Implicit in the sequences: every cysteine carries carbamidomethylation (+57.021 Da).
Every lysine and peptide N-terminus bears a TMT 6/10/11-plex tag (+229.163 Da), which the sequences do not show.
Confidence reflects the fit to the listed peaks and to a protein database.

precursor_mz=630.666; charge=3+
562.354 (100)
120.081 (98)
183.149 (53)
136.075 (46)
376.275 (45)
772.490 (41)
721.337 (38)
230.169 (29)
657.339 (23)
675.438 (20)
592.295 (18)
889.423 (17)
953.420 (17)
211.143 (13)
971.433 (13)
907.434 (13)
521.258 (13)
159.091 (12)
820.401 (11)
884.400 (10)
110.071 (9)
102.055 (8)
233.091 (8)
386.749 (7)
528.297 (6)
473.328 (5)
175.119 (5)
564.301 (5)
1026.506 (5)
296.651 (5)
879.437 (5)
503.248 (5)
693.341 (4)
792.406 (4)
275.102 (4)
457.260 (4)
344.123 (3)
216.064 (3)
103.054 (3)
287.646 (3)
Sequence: GM(ox)SAEYSFPIWK
How sure: 99%
Molecular formula: C83[13C]8H134N16[15N]2O23S
Calculated monoisotopic mass: 1888.9799 Da
Matched intensity: 89%
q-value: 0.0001
Source protein: Sorting and assembly machinery component 50 homolog (SAMM50, Q9Y512)
Location: 210-221
Protein's organism: Homo sapiens
Order not fixed by the main ion series: G1-S3
Peak identities:
562.354 (100) <y2>
120.081 (98) <immonium F>
183.149 (53) <int. PI-CO>
136.075 (46) <immonium Y>
376.275 (45) <y1>
772.490 (41) <y4>
721.337 (38) <b5>
230.169 (29) <cleaved tag>
657.339 (23) <b5-CH4SO>
675.438 (20) <y3>
592.295 (18) <b4>
889.423 (17) <?>
953.420 (17) <b7-H2O>
211.143 (13) <int. PI>
971.433 (13) <b7>
907.434 (13) <b7-CH4SO>
521.258 (13) <b3>
159.091 (12) <immonium W>
820.401 (11) <b6-CH4SO>
884.400 (10) <b6>
110.071 (9) <?>
102.055 (8) <immonium E>
233.091 (8) <?>
386.749 (7) <y4++>
528.297 (6) <b4-CH4SO>
473.328 (5) <?>
175.119 (5) <?>
564.301 (5) <a4>
1026.506 (5) <?>
296.651 (5) <?>
879.437 (5) <?>
503.248 (5) <b3-H2O>
693.341 (4) <a5>
792.406 (4) <?>
275.102 (4) <?>
457.260 (4) <b3-CH4SO>
344.123 (3) <?>
216.064 (3) <?>
103.054 (3) <?>
287.646 (3) <?>

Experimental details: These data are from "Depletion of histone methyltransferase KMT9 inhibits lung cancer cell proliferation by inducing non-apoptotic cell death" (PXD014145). Sample organism: Homo sapiens. Protease for the digest: trypsin. Data were collected with HCD fragmentation on Q Exactive.